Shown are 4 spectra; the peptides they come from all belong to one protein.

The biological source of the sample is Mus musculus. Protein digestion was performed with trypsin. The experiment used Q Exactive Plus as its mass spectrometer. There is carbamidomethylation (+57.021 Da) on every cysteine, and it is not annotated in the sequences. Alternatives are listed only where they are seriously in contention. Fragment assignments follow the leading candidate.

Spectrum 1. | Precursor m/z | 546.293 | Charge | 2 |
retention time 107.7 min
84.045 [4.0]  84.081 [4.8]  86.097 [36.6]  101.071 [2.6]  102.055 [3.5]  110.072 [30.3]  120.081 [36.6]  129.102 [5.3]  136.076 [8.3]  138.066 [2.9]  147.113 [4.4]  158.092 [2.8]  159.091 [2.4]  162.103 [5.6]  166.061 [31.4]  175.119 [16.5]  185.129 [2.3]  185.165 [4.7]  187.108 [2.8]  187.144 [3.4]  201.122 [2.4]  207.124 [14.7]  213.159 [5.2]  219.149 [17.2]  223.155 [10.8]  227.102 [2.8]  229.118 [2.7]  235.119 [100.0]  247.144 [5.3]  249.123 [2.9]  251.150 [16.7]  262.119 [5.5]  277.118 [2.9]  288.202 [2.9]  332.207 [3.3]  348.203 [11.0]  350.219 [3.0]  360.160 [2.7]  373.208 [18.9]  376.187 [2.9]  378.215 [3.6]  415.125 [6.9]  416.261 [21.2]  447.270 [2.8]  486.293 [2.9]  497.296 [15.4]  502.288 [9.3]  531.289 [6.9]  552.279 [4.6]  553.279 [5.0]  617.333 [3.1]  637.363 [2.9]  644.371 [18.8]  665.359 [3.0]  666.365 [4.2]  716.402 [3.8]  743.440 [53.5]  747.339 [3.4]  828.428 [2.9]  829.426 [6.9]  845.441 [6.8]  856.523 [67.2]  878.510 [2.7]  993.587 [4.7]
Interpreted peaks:
147.113  y1 +K
373.208  y3 +PE
486.293  y4 +L
617.333  y5 +M
716.402  y6 +V
845.441  y7 +E
247.144  b2 +VF
376.187  b3 +E
129.102  y1-H2O
219.149  a2
84.045  immonium E-H2O
84.081  immonium K-NH3
86.097  immonium L/I
102.055  immonium E
120.081  immonium F
Ranked matches:
- VFEVMLPEK (almost certain, 99%)

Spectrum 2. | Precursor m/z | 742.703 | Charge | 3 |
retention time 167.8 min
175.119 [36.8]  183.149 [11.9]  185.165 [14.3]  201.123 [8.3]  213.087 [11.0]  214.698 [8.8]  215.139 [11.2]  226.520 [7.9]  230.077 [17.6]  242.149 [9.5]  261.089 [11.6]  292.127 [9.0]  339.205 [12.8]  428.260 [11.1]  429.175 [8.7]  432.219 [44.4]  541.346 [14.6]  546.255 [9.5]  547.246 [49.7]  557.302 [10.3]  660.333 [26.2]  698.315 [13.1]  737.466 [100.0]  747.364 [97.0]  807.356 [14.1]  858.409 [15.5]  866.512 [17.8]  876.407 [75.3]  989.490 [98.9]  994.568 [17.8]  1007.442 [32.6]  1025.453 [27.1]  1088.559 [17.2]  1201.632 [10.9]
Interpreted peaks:
175.119  y1 +R
432.219  y3 +QE
547.246  y4 +D
660.333  y5 +I
747.364  y6 +S
876.407  y7 +E
989.490  y8 +L
1088.559  y9 +V
1201.632  y10 +L
807.356  b7
1025.453  b9 +FA
546.255  b5-NH3
1007.442  b9-H2O
201.123  int(TV)
Ranked matches:
- QSFTVEDFALVLESIDQER (almost certain, 99%)

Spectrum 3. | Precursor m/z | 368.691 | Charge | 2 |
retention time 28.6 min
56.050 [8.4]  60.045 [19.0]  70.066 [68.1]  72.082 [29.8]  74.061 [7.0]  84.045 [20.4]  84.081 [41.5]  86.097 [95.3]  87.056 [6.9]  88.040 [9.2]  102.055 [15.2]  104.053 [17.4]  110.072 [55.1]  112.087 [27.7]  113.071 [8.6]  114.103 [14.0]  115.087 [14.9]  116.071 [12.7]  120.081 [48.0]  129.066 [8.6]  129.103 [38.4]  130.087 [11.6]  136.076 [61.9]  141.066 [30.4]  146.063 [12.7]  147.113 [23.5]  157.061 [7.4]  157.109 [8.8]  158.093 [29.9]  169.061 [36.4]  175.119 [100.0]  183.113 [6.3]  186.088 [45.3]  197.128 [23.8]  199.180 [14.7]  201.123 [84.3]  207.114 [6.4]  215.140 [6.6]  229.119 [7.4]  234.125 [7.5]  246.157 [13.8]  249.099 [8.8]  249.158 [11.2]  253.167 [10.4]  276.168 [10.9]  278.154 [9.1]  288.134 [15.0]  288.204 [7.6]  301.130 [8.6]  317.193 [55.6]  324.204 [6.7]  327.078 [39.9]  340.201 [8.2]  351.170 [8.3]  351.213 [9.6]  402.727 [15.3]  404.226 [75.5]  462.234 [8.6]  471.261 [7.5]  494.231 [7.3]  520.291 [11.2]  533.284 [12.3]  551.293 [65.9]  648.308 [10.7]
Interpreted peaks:
175.119  y1 +R
246.157  y2 +A
317.193  y3 +A
404.226  y4 +S
551.293  y5 +F
186.088  b2 +AN
157.109  y1-H2O
533.284  y5-H2O
648.308  y6-NH3
169.061  b2-NH3
158.093  a2
60.045  immonium S
87.056  immonium N
112.087  immonium R-NH3
120.081  immonium F
Ranked matches:
- ANFSAAR (almost certain, 99%)

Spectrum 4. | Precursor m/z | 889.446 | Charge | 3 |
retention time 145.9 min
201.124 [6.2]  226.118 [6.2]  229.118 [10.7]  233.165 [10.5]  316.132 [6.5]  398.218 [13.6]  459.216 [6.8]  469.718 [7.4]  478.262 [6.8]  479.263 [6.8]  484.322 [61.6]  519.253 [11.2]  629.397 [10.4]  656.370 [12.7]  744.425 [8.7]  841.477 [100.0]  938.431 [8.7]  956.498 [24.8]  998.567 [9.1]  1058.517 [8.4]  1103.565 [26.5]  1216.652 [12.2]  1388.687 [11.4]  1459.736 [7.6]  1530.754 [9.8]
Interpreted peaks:
629.397  y5
744.425  y6 +D
841.477  y7 +P
956.498  y8 +D
1103.565  y9 +F
1216.652  y10 +L
1388.687  y12 +GD
1459.736  y13 +A
398.218  b3 +FIH
938.431  b8
469.718  b8²⁺
519.253  b9²⁺ +V
233.165  a2
201.124  int(DL-CO)
229.118  int(DL)
Ranked matches:
- FIHMSQGHVVAAGDLFDPDIEVLR (highly likely, 90%)

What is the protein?
Sacsin (Sacs, Q9JLC8).